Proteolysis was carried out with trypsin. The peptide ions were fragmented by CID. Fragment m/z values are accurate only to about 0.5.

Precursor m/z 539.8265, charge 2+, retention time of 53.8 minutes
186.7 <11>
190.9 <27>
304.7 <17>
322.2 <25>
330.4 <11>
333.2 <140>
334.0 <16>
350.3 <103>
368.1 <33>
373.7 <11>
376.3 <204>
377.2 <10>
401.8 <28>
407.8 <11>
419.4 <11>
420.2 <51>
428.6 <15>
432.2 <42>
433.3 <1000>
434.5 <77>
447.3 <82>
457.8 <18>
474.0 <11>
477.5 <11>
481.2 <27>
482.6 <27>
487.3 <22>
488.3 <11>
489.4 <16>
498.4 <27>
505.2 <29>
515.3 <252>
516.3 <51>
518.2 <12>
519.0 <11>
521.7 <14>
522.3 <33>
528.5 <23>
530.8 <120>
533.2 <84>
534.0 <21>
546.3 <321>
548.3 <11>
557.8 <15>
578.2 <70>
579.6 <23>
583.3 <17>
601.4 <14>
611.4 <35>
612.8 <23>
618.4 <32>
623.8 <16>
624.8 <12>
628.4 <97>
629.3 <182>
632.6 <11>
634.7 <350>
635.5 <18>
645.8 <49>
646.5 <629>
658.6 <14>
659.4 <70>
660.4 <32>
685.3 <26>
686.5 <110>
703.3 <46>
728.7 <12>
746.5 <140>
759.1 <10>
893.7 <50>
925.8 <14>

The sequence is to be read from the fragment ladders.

Precursor m/z 539.8265 at 2+ works out to 1077.638 Da neutral mass.

From the C-terminus, the y series, with water plus one proton (19.018) as its origin:
y1 376.3: +357.3 = K(+229.16)
y2 433.3: +57.0 = G
y3 546.3: +113.0 = L/I
y4 659.4: +113.1 = L/I
y5 746.5: +87.1 = S
y6 893.7: +147.2 = F
Subtract the last y ion from the whole peptide (MH+): 184.9 = possibly A + N, or G + Q

b series, read from the N-terminus, starting from a proton (1.007):
b(n) 333.2: +332.2 = an open gap
b(n) 420.2: +87.0 = S
b(n) 533.2: +113.0 = L/I
b(n) 646.5: +113.3 = L/I
b(n) 703.3: +56.8 = G
Spacing between the final b ion and MH+ minus water: 357.3 = K(+229.16)

From these steps alone: {184.9}FSLLGK[TMT6plex]. L = Leu or Ile.

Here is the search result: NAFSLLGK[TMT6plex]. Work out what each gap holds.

The gap of 184.9 is NA, calculated 185.080.
Calculated mass 1077.639 Da; observed 1077.638 Da.

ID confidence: 0.99
Assigned peaks:
333.2 → b3
376.3 → y1
377.2 → y1+i
420.2 → b4
433.3 → y2
434.5 → y2+i
447.3 → y6^2
515.3 → b5-H2O
530.8 → precursor-H2O^2
533.2 → b5
534.0 → b5+i
546.3 → y3
618.4 → a6
628.4 → b6-H2O
629.3 → b6-NH3
646.5 → b6
659.4 → y4
660.4 → y4+i
685.3 → b7-H2O
686.5 → b7-NH3
703.3 → b7
746.5 → y5
893.7 → y6